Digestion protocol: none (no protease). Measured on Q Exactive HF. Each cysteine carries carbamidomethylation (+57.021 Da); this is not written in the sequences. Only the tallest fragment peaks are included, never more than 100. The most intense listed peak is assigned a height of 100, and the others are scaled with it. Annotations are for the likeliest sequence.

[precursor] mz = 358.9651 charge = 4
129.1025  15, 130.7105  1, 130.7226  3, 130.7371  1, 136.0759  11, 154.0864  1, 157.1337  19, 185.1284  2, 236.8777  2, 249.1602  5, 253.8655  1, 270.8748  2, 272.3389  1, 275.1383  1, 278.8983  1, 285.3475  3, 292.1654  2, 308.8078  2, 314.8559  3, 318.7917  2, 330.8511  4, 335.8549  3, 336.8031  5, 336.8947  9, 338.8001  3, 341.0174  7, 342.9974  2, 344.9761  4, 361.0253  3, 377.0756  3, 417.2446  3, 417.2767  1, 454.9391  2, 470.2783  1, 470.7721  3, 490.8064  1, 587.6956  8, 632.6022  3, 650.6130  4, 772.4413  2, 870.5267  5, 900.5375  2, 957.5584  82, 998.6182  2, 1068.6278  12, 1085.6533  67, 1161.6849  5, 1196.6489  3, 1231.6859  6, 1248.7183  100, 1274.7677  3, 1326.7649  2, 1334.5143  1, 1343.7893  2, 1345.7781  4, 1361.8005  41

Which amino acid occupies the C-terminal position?
S, that is, serine.

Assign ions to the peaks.
y6	772.44
y7	900.54
y8	957.56
y9	1085.65
y10	1248.72
y11	1361.80
b2	185.13
y8-H2O^2	470.28
y8-NH3^2	470.77
y9-NH3	1068.63
y10-NH3	1231.69
y11-H2O	1343.79
a2	157.13
int YK	292.17
Y immonium	136.08

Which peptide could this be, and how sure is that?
{"ALYKGKKERPRS": "99%"}

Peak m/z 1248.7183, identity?
For m/z 1248.7183, the assignment is y10: the last 10 residues (YKGKKERPRS), charge 1+.

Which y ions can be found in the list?
y6, y7, y8, y9, y10 and y11.

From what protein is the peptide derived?
Small ribosomal subunit protein uS12 (RPS23, P62266), residues 132 to 143.

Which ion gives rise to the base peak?
m/z 1248.7183 represents y10, namely the last 10 residues (YKGKKERPRS), charge 1+.